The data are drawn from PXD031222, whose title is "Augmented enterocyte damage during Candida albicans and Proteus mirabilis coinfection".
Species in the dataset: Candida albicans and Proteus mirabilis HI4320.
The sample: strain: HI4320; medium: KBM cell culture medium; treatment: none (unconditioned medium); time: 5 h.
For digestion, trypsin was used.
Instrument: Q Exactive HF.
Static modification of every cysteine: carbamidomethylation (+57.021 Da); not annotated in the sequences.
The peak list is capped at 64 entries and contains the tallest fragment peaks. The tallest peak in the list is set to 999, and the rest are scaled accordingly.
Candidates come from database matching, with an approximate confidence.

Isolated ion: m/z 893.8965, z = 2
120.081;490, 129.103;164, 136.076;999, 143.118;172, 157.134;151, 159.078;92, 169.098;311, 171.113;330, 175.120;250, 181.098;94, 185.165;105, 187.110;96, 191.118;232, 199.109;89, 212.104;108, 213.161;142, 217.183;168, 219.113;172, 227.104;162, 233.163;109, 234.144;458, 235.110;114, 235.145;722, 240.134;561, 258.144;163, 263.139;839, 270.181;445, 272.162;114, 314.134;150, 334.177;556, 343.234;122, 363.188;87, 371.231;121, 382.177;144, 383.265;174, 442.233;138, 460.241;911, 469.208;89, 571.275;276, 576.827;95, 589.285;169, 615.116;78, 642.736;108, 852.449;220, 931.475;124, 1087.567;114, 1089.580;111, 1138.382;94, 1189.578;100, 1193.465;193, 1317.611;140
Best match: VYAFLGDGEMDEPESK (90%)
Theoretical neutral mass: 1785.7767 Da; Precursor error: +1.0 ppm; Explained intensity: 62%; Bond coverage: 7 of 15; Species: Proteus mirabilis
Identified fragments:
120.081,imm. F
129.103,y1-H2O
136.076,imm. Y
143.118,int. LG-CO
171.113,int. LG
191.118,int. AF-CO
199.109,int. EP-CO
219.113,int. AF
227.104,int. EP
234.144,y2
235.110,int. YA
235.145,a2
263.139,b2
314.134,int. PES
334.177,b3
363.188,y3
382.177,int. YAF
442.233,y4-H2O
460.241,y4
571.275,y5-H2O
589.285,y5
1193.465,y11